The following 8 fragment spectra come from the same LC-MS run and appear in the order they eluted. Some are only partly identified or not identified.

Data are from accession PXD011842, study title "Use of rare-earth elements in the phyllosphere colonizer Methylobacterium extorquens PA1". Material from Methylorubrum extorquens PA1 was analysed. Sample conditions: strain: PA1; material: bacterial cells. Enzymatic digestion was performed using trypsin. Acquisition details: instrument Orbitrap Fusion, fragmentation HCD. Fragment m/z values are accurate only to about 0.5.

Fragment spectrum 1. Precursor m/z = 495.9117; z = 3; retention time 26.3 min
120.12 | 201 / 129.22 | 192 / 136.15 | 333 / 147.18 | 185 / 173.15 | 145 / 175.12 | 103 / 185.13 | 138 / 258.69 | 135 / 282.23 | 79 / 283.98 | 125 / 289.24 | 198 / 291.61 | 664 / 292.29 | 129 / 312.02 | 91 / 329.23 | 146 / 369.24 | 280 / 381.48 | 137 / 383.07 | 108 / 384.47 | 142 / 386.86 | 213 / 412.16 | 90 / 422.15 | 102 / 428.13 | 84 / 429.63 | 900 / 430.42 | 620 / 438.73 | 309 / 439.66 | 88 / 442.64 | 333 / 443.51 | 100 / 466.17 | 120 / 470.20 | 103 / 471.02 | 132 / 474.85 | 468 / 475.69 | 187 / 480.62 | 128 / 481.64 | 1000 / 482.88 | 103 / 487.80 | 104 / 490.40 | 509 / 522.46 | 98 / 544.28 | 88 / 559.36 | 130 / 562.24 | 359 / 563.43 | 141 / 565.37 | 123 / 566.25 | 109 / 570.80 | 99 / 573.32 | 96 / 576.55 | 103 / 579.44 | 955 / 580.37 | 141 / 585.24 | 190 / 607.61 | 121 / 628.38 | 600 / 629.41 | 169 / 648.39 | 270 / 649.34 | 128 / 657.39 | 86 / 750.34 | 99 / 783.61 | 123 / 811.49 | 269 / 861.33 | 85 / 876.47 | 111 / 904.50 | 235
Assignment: [+43.0058]-ERPSDFEGRPPR, probability 80%
Assigned peaks:
| m/z | ion |
|---|---|
| 120.12 | imm. F |
| 173.15 | b1 |
| 175.12 | y1 |
| 329.23 | b2 |
| 369.24 | y3 |
| 429.63 | y7++ |
| 438.73 | y11+++ |
| 481.64 | b8++ |
| 490.40 | p-H2O+++ |
| 559.36 | b9++ |
| 565.37 | y5-NH3 |
| 579.44 | y10++ |
| 628.38 | b5 |
| 629.41 | b5 13C |
| 657.39 | y11++ |
| 904.50 | b7 |

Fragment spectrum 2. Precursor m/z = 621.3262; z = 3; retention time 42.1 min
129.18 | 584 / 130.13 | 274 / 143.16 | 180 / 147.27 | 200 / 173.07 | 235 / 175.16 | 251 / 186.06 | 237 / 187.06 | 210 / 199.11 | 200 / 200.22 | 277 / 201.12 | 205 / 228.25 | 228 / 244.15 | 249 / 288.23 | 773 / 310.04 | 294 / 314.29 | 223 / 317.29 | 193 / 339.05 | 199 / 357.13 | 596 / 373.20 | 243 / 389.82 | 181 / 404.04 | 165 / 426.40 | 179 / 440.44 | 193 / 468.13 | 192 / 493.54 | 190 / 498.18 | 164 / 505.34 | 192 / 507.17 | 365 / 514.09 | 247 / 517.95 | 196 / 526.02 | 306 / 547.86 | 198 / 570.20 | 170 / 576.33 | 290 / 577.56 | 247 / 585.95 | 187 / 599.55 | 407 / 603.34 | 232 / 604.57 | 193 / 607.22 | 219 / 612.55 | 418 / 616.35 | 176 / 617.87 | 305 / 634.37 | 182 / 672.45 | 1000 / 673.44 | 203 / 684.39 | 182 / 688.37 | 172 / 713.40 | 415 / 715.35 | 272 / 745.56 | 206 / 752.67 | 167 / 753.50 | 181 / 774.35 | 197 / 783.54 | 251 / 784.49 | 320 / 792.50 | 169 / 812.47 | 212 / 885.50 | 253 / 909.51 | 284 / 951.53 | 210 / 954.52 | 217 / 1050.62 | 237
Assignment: [+43.0058]-AAVRDQVPAVVHADGTGR, probability 60%
Assigned peaks:
| m/z | ion |
|---|---|
| 175.16 | y1 |
| 186.06 | b2 |
| 357.13 | y7++ |
| 373.20 | y4-NH3 |
| 505.34 | y5 |
| 526.02 | b10++ |
| 576.33 | y6 |
| 684.39 | b6 |
| 713.40 | y7 |
| 783.54 | b7 |
| 812.47 | y8 |
| 951.53 | b9 |
| 1050.62 | b10 |

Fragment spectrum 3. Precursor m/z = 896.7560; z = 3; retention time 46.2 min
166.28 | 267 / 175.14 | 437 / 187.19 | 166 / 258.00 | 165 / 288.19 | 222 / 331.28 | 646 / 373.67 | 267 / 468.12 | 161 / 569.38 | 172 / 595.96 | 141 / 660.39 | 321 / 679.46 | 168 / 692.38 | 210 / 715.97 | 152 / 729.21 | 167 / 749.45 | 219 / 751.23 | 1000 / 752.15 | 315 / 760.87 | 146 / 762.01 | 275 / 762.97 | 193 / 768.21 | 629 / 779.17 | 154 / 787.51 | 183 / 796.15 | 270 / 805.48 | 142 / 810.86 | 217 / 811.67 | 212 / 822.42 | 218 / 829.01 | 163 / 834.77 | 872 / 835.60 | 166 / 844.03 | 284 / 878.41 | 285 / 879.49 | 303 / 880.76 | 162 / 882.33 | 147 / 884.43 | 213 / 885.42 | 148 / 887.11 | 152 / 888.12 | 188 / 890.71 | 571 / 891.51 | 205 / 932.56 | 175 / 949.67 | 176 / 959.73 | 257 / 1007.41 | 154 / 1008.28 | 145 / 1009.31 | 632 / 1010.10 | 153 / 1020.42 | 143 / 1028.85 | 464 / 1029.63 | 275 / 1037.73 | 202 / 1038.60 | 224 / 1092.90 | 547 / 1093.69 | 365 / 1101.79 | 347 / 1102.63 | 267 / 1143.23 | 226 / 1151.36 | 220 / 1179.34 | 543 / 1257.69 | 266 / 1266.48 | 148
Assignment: GEAEVGAPTGIDRDEESVEAAASDRR picked at isotope +1, probability 90%
PTMs: none
Chemical formula: C107H175N35O46
Monoisotopic mass: 2686.2430 Da
Protein's organism: Methylorubrum extorquens
Order not fixed by the main ion series: G1-E2, P8-I11, R13-D14, E16-E19, A21-D24
Assigned peaks:
| m/z | ion |
|---|---|
| 166.28 | y2++ |
| 175.14 | y1 |
| 187.19 | b2 |
| 258.00 | b3 |
| 331.28 | y2 |
| 373.67 | y7++ |
| 468.12 | b5-H2O |
| 569.38 | y15+++ |
| 595.96 | y11++ |
| 660.39 | y12++ |
| 715.97 | y20+++ |
| 749.45 | b15++ |
| 796.15 | y14++ |
| 810.86 | y23+++ |
| 834.77 | y24+++ |
| 890.71 | p-H2O+++ |
| 1007.41 | b20++ |
| 1037.73 | y19++ |
| 1101.79 | y21++ |
| 1151.36 | y22++ |
| 1179.34 | b24++ |

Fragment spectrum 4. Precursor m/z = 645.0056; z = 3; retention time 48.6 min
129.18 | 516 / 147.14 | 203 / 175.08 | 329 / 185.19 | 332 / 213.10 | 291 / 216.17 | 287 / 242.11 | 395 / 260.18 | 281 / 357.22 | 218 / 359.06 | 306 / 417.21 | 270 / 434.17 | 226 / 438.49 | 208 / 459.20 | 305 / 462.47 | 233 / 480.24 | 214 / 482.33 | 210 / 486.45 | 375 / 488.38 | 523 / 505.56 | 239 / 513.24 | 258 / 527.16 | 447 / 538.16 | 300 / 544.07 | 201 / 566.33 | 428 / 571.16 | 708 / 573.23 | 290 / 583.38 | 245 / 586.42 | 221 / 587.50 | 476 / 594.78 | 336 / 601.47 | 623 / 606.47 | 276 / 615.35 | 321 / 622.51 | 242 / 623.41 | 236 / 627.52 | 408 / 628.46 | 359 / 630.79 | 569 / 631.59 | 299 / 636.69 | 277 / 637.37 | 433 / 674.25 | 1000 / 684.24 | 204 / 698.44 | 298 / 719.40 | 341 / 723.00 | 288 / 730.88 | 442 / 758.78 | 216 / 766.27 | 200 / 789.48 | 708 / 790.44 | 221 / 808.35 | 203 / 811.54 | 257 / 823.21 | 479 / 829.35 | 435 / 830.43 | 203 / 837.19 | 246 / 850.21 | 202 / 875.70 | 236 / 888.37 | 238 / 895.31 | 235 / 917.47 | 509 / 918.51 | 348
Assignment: unassigned

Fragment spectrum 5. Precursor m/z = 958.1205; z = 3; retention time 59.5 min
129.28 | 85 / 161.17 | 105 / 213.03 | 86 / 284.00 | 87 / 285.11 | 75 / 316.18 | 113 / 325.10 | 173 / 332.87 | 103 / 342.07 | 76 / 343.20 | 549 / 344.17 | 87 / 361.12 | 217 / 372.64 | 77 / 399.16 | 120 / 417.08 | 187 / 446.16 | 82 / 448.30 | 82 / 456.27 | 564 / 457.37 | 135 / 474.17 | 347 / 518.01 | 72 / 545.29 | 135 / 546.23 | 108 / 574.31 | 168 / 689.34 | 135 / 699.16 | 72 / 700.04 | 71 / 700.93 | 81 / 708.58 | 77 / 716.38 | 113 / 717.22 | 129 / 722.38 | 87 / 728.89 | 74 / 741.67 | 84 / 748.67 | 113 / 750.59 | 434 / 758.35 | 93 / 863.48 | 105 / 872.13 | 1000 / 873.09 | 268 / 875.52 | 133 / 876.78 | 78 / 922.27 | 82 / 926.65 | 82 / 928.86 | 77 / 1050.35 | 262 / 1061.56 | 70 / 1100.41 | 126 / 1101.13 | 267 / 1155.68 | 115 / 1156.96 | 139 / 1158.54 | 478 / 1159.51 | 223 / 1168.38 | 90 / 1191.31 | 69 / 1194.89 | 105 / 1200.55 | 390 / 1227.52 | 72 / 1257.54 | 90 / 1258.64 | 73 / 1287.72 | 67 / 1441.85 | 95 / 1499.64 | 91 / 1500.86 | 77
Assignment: [+43.0058]-DTTIAQTGEGIPDDSGRPVQVDETEAK, probability 35%
Assigned peaks:
| m/z | ion |
|---|---|
| 343.20 | b3-H2O |
| 361.12 | b3 |
| 446.16 | a4 |
| 448.30 | y4 |
| 456.27 | b4-H2O |
| 457.37 | b4-H2O 13C |
| 474.17 | b4 |
| 545.29 | b5 |
| 708.58 | y13++ |
| 872.13 | y16++ |
| 928.86 | y17++ |
| 1050.35 | y20++ |
| 1100.41 | y21++ |
| 1155.68 | y22-H2O++ |
| 1191.31 | y23-H2O++ |
| 1200.55 | y23++ |
| 1227.52 | b12 |

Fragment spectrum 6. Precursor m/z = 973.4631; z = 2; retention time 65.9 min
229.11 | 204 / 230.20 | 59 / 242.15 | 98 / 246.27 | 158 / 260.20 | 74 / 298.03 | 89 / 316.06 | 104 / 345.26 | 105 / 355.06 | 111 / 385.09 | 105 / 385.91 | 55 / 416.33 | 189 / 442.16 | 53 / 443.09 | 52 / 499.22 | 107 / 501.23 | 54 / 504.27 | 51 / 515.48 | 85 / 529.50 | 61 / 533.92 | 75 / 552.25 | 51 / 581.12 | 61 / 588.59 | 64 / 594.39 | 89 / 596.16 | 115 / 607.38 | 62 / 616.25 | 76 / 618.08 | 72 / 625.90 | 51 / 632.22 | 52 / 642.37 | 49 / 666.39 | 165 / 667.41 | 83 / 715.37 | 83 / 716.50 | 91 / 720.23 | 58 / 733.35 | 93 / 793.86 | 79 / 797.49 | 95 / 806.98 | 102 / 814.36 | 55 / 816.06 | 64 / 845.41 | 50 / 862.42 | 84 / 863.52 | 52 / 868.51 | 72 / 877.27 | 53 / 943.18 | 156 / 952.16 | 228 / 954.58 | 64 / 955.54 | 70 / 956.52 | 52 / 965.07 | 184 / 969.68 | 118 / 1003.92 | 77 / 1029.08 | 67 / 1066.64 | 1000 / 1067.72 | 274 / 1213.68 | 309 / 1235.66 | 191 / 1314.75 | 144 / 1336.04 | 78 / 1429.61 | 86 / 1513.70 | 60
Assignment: [+43.0058]-GQSSNDTFPTAMHIAVAR, probability 80%
Assigned peaks:
| m/z | ion |
|---|---|
| 229.11 | b2 |
| 246.27 | y2 |
| 298.03 | b3-H2O |
| 316.06 | b3 |
| 345.26 | y3 |
| 385.09 | b4-H2O |
| 416.33 | y4 |
| 499.22 | b5-H2O |
| 529.50 | y5 |
| 533.92 | y10++ |
| 607.38 | y11++ |
| 632.22 | b6 |
| 666.39 | y6 |
| 667.41 | y6 13C |
| 715.37 | b7-H2O or y13++ |
| 733.35 | b7 |
| 797.49 | y7 |
| 806.98 | y15-H2O++ |
| 816.06 | y15++ |
| 862.42 | b8-H2O |
| 863.52 | b8-H2O 13C |
| 868.51 | y8 |
| 969.68 | y9 |
| 1066.64 | y10 |
| 1067.72 | y10 13C |
| 1213.68 | y11 |
| 1314.75 | y12 |
| 1513.70 | b14-NH3 |

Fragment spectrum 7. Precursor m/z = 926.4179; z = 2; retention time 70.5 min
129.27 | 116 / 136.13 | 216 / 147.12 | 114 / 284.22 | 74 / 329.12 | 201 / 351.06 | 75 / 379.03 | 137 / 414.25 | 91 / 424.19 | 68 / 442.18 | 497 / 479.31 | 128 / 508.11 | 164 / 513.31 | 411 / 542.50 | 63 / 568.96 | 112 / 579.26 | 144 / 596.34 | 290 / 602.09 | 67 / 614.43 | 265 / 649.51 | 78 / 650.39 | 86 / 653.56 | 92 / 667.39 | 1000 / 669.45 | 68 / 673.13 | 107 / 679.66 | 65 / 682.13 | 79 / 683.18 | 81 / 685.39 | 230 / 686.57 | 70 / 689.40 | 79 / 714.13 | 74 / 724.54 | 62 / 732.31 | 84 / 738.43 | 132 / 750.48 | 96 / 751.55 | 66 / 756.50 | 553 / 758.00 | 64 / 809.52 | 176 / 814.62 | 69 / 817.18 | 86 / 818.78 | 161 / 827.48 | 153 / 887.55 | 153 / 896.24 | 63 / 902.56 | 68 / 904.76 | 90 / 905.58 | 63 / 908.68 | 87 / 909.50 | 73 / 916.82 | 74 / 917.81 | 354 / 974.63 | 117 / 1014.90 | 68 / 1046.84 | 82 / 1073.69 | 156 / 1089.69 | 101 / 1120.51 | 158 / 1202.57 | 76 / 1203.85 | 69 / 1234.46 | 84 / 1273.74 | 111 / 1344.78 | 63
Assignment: [+43.0058]-GDYEAAEWHTAVNFAK, probability 90%
PTMs: carbamylation on the N-terminus
Chemical formula: C83H114N22O27
Monoisotopic mass: 1850.8224 Da
Protein's organism: Methylorubrum extorquens
Order not fixed by the main ion series: G1-Y3, A11-V12, N13-A15
Assigned peaks:
| m/z | ion |
|---|---|
| 136.13 | imm. Y |
| 147.12 | y1 |
| 351.06 | a3 |
| 379.03 | b3 |
| 479.31 | y4 |
| 508.11 | b4 |
| 579.26 | b5 |
| 649.51 | y6 |
| 650.39 | b6 |
| 673.13 | y12++ |
| 750.48 | y7 |
| 887.55 | y8 |
| 917.81 | p-H2O++ |
| 1073.69 | y9 |
| 1202.57 | y10 |
| 1273.74 | y11 |
| 1344.78 | y12 |

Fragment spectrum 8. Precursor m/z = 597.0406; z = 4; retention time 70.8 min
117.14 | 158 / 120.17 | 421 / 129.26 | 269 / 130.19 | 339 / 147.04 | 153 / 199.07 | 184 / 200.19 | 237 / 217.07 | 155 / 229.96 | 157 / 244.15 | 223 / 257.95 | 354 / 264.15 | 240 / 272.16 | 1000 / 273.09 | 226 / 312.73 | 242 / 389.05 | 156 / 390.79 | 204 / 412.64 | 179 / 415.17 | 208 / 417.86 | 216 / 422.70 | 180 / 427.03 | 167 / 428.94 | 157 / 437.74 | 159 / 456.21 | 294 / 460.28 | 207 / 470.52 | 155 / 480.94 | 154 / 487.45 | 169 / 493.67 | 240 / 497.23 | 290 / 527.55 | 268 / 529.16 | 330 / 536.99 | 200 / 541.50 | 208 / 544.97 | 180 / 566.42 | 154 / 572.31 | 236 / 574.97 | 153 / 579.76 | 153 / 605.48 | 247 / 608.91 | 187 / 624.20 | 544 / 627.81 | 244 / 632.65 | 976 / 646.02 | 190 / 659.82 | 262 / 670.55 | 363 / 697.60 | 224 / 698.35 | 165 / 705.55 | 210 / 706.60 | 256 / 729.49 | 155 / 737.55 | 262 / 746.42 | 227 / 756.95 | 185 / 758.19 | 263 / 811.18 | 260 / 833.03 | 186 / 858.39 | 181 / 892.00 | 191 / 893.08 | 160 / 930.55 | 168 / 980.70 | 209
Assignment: [+57.0215]-VDPC[+57.0215]MSEVFPWDKIPAAHTK, probability 70%
Assigned peaks:
| m/z | ion |
|---|---|
| 120.17 | imm. F |
| 147.04 | y1 |
| 244.15 | a2 |
| 272.16 | b2 |
| 456.21 | y4 |
| 529.16 | b4 |
| 624.20 | y6 |
| 632.65 | y11++ |
| 737.55 | y7 |
| 980.70 | y9 |